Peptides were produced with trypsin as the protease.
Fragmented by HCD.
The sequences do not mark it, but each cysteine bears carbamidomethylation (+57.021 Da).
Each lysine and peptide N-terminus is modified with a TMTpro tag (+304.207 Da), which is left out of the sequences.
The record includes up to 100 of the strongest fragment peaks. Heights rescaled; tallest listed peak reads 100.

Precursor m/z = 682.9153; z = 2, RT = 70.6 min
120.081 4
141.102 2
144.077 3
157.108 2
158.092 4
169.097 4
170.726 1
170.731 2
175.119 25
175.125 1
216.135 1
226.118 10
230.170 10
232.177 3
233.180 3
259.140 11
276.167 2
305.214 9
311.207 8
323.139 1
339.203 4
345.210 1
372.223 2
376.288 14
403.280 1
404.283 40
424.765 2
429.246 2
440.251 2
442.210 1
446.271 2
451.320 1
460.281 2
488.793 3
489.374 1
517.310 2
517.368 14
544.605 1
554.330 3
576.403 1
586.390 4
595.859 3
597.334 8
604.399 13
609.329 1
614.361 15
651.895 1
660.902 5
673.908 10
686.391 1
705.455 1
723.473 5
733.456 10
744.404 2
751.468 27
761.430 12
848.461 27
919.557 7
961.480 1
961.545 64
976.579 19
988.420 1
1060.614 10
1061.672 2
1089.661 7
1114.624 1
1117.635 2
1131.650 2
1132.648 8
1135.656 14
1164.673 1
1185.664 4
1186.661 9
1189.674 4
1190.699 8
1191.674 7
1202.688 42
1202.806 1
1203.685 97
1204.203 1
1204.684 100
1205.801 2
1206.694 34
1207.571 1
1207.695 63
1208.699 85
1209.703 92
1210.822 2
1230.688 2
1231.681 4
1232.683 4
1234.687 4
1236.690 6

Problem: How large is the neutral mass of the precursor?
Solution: In daltons, 1363.816, from (m/z − 1.00728) × 2.

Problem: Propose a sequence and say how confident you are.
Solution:
1) VLSFPAGITR [99%]

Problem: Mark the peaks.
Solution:
y1 175.119
y2 276.167
y4 446.271
y5 517.310
y6 614.361
y7 761.430
y8 848.461
y9 961.545
b1 404.283
b2 517.368
b3 604.399
b4 751.468
b6 919.557
b7 976.579
b8 1089.661
b9 1190.699
y1-H2O 157.108
y1-NH3 158.092
y2-NH3 259.140
y3-NH3 372.223
y4-NH3 429.246
y6-NH3 597.334
y7-NH3 744.404
b3-H2O 586.390
b4-H2O 733.456
a1 376.288
a2 489.374
a3 576.403
a4 723.473
a8 1061.672
precursor-H2O++ 673.908
int(PAG) 226.118
int(PAGI) 339.203
int(PAGIT) 440.251
immonium F 120.081
cleaved tag 305.214

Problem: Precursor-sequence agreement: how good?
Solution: The error is +0.9 ppm relative to the theoretical m/z of 682.9147.

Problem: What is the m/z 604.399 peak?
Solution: Assignment for m/z 604.399: b3, i.e. the first 3 residues (VLS), charge 1+.

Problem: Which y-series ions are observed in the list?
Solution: y1, y2, y4, y5, y6, y7, y8 and y9.